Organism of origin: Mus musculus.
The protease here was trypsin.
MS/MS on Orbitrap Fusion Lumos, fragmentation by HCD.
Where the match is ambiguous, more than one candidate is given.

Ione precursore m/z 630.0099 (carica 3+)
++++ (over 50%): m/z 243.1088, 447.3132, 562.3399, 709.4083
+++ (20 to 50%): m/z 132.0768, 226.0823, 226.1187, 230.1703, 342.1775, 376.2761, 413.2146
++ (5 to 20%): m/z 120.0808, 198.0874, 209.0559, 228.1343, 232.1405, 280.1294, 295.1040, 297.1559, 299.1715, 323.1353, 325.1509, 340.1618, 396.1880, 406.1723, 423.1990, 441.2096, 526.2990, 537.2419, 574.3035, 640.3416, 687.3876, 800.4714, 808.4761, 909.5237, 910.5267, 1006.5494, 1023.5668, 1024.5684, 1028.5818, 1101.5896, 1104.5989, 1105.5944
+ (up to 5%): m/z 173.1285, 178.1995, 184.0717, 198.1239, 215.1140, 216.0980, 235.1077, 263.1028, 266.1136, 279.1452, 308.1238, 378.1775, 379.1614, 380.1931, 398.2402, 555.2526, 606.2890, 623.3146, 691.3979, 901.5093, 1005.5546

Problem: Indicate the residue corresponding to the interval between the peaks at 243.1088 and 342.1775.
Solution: The gap equals 99.0687 and corresponds to valine (V), which has a residue mass of 99.0684.

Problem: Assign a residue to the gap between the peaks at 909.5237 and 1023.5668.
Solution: The residue matching the gap of 114.0431 is asparagine (N), residue mass 114.0429.

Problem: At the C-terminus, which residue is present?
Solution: Lysine, symbol K.

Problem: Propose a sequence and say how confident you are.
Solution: NQVALNPQNTVFDAK[+229.1629] [very strong]

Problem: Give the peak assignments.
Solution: 120.0808 -> Imm-F, 198.0874 -> int(NT-H2O), 198.1239 -> int(PQ-CO), 215.1140 -> a2, 216.0980 -> int(NT), 226.0823 -> b2-NH3, 226.1187 -> int(PQ), 228.1343 -> int(QV), 230.1703 -> cleaved tag, 235.1077 -> int(FD-CO), 243.1088 -> b2, 263.1028 -> int(FD), 299.1715 -> int(QVA), 325.1509 -> b3-NH3, 340.1618 -> int(NPQ), 342.1775 -> b3, 376.2761 -> y1, 396.1880 -> b4-NH3, 398.2402 -> int(VALN), 413.2146 -> b4, 441.2096 -> int(PQNT), 447.3132 -> y2, 526.2990 -> b5, 562.3399 -> y3, 623.3146 -> b6-NH3, 640.3416 -> b6, 691.3979 -> y4-H2O, 709.4083 -> y4, 808.4761 -> y5, 909.5237 -> y6, 1005.5546 -> y7-H2O, 1006.5494 -> y7-NH3, 1023.5668 -> y7, 1024.5684 -> y7 M+1

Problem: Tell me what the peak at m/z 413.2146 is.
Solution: The peak at m/z 413.2146 comes from b4, that is, the first 4 residues (NQVA), charge 1+.

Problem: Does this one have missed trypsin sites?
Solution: It has none.